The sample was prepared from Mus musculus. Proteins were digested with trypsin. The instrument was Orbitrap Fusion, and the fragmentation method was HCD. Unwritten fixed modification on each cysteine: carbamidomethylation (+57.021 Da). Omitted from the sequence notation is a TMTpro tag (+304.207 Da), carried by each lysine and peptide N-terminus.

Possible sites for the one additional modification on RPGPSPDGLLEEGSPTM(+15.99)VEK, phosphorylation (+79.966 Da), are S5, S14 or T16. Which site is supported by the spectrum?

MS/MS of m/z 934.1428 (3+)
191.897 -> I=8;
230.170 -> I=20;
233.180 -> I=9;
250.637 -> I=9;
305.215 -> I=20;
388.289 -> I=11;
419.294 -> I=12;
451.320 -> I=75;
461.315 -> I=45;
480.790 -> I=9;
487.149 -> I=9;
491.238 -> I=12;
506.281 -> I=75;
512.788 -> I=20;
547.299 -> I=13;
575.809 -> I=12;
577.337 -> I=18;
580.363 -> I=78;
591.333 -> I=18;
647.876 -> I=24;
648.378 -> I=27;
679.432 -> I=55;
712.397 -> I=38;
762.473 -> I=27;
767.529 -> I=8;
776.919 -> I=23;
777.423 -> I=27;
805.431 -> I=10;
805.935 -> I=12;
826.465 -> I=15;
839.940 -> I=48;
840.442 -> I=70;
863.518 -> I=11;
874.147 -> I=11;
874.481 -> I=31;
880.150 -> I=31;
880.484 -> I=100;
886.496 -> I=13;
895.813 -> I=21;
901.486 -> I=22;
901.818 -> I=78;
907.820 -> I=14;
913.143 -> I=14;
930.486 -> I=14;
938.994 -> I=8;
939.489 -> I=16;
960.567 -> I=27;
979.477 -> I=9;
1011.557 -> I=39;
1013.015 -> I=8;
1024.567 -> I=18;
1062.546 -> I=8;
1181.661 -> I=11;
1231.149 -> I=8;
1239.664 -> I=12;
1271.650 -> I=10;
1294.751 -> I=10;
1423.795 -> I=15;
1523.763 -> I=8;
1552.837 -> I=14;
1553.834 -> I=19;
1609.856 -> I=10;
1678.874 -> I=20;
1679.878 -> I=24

RPGPSPDGLLEEGS(+79.97)PTM(+15.99)VEK, with S14 as the site. y6(2+) at 512.788 and y6 at 1024.567 will fit S14 but will not fit T16. The ions b7(2+) at 506.281, b11(2+) at 712.397 and b7 at 1011.557 fit S14 and not S5.

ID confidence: almost certain, 99%
Peak annotations:
305.22,intact tag
451.32,y1
461.32,b1
480.79,y6-CH4SO(2+)
506.28,b7(2+)
512.79,y6(2+)
547.30,y7-H3PO4(2+)
575.81,y8-H3PO4(2+)
580.36,y2
591.33,b9(2+)
647.88,b10(2+)
648.38,b10(2+) isotope
679.43,y3
712.40,b11(2+)
762.47,y4-CH4SO
776.92,b12(2+)
777.42,b12(2+) isotope
805.43,b13(2+)
805.94,b13(2+) isotope
826.47,y4
839.94,b14-H3PO4(2+)
840.44,b14-H3PO4(2+) isotope
863.52,y5-CH4SO
901.49,parent-H3PO4(3+)
938.99,b16-H3PO4(2+)
939.49,b16-H3PO4(2+) isotope
960.57,y6-CH4SO
1011.56,b7
1024.57,y6
1181.66,b9
1294.75,b10
1423.80,b11
1552.84,b12
1553.83,b12 isotope
1609.86,b13
1678.87,b14-H3PO4
1679.88,b14-H3PO4 isotope